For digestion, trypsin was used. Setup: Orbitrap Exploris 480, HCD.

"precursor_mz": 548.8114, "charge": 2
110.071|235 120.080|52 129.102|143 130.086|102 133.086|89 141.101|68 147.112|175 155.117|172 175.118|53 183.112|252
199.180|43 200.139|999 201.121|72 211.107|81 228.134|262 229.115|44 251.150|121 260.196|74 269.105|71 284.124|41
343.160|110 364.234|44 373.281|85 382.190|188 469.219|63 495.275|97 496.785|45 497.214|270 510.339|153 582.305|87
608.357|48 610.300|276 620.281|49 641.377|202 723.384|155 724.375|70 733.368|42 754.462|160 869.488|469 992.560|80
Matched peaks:
200.139	a2
869.488	y7
497.214	int DIMH
228.134	b2
110.071	imm(H)
641.377	y5
382.190	int IMH
147.112	y1
754.462	y6
510.339	y4
129.102	y1-H2O
251.150	int HL
343.160	b3
130.086	y1-NH3
495.275	int IMHL
373.281	y3
211.107	b2-NH3
260.196	y2
269.105	int MH
364.234	int HLL
Top candidate: NLDIMHLLK (prob. 99%)
Modifications: none
Chemical formula: C49H85N13O13S
Calculated monoisotopic mass: 1095.6111 Da
Precursor error: -2.6 ppm
Cleavages seen: 7 of 8
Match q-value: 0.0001
Order not fixed by the main ion series: N1-L2